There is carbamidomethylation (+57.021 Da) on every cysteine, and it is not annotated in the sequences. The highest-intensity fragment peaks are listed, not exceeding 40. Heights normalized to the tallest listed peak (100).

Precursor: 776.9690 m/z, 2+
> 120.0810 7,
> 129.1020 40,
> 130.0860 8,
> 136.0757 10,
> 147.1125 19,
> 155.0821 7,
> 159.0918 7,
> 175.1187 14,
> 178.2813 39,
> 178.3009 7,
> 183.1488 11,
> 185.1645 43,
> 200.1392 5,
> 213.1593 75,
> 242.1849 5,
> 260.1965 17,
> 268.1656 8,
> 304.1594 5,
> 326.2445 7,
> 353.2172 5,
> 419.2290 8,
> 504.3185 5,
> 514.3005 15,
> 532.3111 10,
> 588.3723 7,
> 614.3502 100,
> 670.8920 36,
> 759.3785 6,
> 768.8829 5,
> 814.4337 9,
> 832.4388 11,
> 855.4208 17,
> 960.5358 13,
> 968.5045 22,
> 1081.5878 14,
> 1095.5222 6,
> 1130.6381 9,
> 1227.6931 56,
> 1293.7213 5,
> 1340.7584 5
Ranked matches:
- VILPGLKEDSQILK	0.99
Modified residues: none | Precursor mass error: -0.1 ppm | Explained intensity: 67% | Cleavages seen: 8 of 13 | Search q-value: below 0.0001 | Measured neutral mass: 1551.923 Da
Marked peaks:
> 120.0810 7 [none],
> 129.1020 40 [y1-H2O+],
> 130.0860 8 [y1-NH3+],
> 136.0757 10 [none],
> 147.1125 19 [y1+],
> 155.0821 7 [PG internal],
> 159.0918 7 [none],
> 175.1187 14 [none],
> 178.2813 39 [none],
> 178.3009 7 [none],
> 183.1488 11 [none],
> 185.1645 43 [a2+],
> 200.1392 5 [none],
> 213.1593 75 [b2+],
> 242.1849 5 [y2-H2O+],
> 260.1965 17 [y2+],
> 268.1656 8 [LPG internal],
> 304.1594 5 [none],
> 326.2445 7 [b3+],
> 353.2172 5 [none],
> 419.2290 8 [none],
> 504.3185 5 [none],
> 514.3005 15 [none],
> 532.3111 10 [none],
> 588.3723 7 [y5+],
> 614.3502 100 [y11++],
> 670.8920 36 [y12++],
> 759.3785 6 [none],
> 768.8829 5 [none],
> 814.4337 9 [y7-H2O+],
> 832.4388 11 [y7+],
> 855.4208 17 [none],
> 960.5358 13 [y8+],
> 968.5045 22 [none],
> 1081.5878 14 [none],
> 1095.5222 6 [none],
> 1130.6381 9 [y10+],
> 1227.6931 56 [y11+],
> 1293.7213 5 [none],
> 1340.7584 5 [none]

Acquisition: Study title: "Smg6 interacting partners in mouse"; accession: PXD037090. Organism of origin: Mus musculus. Sample details: material: chromatoid body from testis; genotype: control (Smg6 floxed, Ngn3-Cre negative); extract: DDX4 immunoprecipitation (chromatoid body isolation). The proteins were cleaved with trypsin. Which instrument and fragmentation? LTQ Orbitrap Elite and HCD.